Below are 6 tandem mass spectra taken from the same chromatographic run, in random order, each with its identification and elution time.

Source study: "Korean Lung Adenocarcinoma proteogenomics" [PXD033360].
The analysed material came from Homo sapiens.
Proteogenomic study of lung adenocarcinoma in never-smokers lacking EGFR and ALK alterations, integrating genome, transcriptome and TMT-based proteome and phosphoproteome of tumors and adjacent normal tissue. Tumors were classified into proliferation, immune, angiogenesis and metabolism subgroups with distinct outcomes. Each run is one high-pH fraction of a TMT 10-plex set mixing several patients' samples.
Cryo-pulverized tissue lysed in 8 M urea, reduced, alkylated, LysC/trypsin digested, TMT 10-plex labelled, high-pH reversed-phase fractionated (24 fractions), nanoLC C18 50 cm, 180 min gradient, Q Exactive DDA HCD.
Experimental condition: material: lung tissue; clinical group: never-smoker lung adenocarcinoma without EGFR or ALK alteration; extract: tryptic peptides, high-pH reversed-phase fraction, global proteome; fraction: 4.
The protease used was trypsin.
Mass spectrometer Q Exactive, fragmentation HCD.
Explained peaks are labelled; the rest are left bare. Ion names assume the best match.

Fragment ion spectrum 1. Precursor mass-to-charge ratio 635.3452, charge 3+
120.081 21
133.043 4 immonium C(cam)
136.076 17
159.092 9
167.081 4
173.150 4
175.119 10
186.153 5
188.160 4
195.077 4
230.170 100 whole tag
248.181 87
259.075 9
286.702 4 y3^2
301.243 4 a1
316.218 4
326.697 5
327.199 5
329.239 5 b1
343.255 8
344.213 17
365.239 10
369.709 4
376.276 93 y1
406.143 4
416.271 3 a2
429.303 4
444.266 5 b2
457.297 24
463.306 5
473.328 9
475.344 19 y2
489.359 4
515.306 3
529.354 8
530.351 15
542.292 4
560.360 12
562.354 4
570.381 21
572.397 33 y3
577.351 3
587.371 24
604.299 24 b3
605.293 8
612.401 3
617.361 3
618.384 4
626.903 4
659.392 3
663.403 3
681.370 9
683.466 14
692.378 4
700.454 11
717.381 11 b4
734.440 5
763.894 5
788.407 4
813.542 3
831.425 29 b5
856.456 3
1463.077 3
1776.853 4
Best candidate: (tmt)-VDC(cam)LNINC(cam)NPVK(tmt)
Estimated confidence: 99%
Alternative assignments: none close
Elution time: 138.3 minutes

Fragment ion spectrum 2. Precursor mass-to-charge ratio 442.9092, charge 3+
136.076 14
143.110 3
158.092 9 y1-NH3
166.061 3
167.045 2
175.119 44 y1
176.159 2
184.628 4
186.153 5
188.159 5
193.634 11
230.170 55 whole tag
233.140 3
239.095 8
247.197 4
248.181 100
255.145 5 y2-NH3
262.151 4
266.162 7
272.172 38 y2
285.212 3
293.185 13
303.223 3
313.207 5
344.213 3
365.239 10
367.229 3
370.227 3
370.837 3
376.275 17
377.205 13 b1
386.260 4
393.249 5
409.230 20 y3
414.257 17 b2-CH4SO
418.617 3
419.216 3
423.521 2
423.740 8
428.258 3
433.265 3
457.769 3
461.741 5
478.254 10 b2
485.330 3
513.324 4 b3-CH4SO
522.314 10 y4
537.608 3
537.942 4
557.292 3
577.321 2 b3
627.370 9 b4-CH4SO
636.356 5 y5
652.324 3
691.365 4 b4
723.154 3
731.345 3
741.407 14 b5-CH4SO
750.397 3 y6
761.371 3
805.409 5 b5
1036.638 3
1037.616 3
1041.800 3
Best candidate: (tmt)-M(ox)TVNNLHPR
Estimated confidence: 99%
Alternative assignments: none close
Elution time: 70.2 minutes

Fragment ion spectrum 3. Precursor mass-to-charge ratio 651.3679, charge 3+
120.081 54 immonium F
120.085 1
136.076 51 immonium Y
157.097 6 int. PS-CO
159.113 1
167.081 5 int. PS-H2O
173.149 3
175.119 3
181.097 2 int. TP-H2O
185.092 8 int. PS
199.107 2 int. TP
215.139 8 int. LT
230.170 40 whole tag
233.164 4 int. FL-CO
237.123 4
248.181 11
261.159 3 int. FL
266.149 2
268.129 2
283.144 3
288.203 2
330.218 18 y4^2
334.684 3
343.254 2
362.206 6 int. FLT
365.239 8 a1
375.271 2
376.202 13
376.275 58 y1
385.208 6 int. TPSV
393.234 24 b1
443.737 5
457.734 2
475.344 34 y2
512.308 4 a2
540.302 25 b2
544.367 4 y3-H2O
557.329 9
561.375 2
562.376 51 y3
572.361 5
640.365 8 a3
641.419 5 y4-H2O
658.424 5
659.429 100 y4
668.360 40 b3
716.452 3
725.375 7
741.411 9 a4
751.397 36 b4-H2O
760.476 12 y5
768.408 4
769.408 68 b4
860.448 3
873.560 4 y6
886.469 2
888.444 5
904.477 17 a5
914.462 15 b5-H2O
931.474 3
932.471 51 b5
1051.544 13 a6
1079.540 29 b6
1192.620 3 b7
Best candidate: (tmt)-YFQTYFLTPSVK(tmt)
Estimated confidence: 99%
Alternative assignments: none close
Elution time: 166.8 minutes

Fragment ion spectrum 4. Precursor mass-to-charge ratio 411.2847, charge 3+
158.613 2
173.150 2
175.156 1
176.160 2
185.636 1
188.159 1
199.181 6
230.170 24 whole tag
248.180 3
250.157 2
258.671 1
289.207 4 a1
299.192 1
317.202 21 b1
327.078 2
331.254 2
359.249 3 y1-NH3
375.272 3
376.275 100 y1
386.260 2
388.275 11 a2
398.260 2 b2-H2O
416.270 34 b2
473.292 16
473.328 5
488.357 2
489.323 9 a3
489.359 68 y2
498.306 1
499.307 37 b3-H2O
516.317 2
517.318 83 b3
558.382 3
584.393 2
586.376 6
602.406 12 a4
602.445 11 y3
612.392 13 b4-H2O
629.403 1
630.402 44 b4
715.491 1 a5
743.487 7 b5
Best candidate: (tmt)-SVTLLIK(tmt)
Estimated confidence: 98%
Alternative assignments: none close
Elution time: 148.5 minutes

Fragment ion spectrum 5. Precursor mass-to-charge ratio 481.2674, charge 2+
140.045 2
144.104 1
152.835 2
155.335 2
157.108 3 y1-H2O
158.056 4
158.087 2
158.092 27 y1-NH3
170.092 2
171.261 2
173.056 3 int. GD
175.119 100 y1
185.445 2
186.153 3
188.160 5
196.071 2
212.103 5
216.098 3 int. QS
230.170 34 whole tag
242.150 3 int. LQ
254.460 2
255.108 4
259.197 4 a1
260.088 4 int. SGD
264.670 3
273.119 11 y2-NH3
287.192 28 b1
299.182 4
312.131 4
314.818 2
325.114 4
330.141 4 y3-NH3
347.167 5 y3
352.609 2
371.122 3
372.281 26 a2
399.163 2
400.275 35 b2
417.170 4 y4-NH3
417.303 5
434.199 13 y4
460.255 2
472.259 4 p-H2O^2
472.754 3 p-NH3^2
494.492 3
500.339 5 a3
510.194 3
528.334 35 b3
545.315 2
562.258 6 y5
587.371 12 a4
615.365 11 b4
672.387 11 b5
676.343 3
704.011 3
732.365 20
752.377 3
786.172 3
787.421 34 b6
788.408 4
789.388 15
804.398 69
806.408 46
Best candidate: (tmt)-GLQSGDR
Estimated confidence: 99%
Alternative assignments: none close
Elution time: 65.2 minutes

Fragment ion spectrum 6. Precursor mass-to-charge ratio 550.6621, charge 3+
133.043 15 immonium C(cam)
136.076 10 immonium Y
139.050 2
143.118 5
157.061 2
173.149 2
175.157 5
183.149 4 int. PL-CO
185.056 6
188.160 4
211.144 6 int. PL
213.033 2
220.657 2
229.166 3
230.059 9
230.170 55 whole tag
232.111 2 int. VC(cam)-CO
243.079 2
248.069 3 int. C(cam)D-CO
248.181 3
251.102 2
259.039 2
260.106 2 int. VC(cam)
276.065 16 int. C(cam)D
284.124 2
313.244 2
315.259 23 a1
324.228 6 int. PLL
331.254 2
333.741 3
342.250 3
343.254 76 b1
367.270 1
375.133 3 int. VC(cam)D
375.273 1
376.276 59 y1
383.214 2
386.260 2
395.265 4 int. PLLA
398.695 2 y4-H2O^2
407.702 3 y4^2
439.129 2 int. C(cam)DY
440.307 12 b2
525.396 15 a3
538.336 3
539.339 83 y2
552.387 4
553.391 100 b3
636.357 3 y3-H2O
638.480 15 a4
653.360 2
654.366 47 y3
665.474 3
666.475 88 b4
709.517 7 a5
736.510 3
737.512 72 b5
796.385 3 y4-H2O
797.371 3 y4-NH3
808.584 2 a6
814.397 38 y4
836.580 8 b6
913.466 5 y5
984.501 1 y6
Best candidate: (tmt)-LPLLAVC(cam)DYK(tmt)
Estimated confidence: 99%
Alternative assignments: none close
Elution time: 165.9 minutes